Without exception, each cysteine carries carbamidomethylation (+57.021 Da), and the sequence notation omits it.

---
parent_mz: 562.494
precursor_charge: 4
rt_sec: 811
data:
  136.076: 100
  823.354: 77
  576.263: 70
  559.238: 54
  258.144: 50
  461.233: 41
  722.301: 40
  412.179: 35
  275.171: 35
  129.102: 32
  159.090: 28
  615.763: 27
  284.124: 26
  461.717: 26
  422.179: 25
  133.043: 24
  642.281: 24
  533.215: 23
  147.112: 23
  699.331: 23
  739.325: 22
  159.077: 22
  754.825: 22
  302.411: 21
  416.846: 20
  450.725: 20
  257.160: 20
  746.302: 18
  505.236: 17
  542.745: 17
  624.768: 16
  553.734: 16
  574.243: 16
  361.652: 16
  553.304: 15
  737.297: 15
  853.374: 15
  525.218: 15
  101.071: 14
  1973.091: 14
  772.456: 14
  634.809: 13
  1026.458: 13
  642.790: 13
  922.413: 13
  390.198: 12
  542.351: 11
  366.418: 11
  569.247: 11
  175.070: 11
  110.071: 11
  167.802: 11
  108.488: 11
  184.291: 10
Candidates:
1. RDNM(ox)KWCGTTQNYDADQK	fairly high, 90%
PTMs: oxidation on M4
Elemental formula: C91H139N29O34S2
Backbone bonds with an ion: 8 of 17
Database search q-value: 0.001
Protein: Fibronectin (FN1, P02751)
Position in protein: 440-457
Taxon: Homo sapiens
Residues whose order the peaks leave open: R1-M4, K5-Q11
Interpreted peaks: 136.08 (imm(Y)) | 576.26 (y5+) | 559.24 (y5-NH3+) | 258.14 (y2-NH3+) | 461.23 (y4+) | 722.30 (y6-NH3+) | 275.17 (y2+) | 129.10 (y1-H2O+) | 159.09 (imm(W)) | 133.04 (imm(C(cam))) | 533.22 (b4+) | 147.11 (y1+) | 739.33 (y6+) | 159.08 (GT internal) | 754.83 (b12++) | 257.16 (y2-H2O+) | 746.30 (b12-NH3++) | 624.77 (b10-H2O++) | 574.24 (b9-H2O++) | 361.65 (y6-NH3++) | 853.37 (y7+) | 101.07 (imm(Q)) | 390.20 (y3+)

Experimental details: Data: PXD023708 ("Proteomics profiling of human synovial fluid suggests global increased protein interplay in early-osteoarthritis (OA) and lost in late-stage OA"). The sample derives from Homo sapiens. Conditions of this sample: material: synovial fluid; clinical group: knee osteoarthritis. The peptides result from digestion with trypsin. The instrument was Q Exactive HF-X, and the fragmentation method was HCD.